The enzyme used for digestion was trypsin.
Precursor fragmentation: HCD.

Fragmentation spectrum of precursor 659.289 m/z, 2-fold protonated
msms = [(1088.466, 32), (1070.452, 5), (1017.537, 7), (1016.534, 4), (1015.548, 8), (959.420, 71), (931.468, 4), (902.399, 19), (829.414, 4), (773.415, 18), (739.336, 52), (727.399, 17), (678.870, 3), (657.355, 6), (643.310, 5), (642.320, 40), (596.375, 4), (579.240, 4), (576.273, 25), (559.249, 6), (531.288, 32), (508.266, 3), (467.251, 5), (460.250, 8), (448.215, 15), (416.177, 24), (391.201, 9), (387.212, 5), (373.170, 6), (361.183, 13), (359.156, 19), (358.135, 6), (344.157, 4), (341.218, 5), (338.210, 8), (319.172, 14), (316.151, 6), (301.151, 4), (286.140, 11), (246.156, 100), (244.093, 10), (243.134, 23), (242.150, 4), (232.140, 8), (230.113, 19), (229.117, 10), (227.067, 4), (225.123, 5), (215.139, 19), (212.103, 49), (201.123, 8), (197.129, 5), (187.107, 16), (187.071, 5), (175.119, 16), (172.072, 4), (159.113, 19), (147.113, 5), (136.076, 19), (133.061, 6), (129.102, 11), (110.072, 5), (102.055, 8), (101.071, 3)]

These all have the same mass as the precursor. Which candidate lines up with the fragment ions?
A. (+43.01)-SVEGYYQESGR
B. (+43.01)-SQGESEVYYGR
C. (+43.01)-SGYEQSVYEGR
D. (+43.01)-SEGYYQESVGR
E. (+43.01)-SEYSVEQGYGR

The peptide is (+43.01)-SVEGYYQESGR (A). b and y ions with a match: 13 for A, 2 for B, 3 for C, 2 for D and 3 for E.

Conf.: high, 99%
Peak annotations:
- 101.071: imm. Q
- 102.055: imm. E
- 136.076: imm. Y
- 175.119: y1
- 187.071: internal EG
- 201.123: internal VE-CO
- 212.103: b2-H2O
- 229.117: internal VE
- 230.113: b2
- 232.140: y2
- 286.140: internal VEG
- 319.172: y3
- 359.156: b3
- 416.177: b4
- 448.215: y4
- 559.249: y5-NH3
- 576.273: y5
- 579.240: b5
- 739.336: y6
- 902.399: y7
- 959.420: y8
- 1070.452: y9-H2O
- 1088.466: y9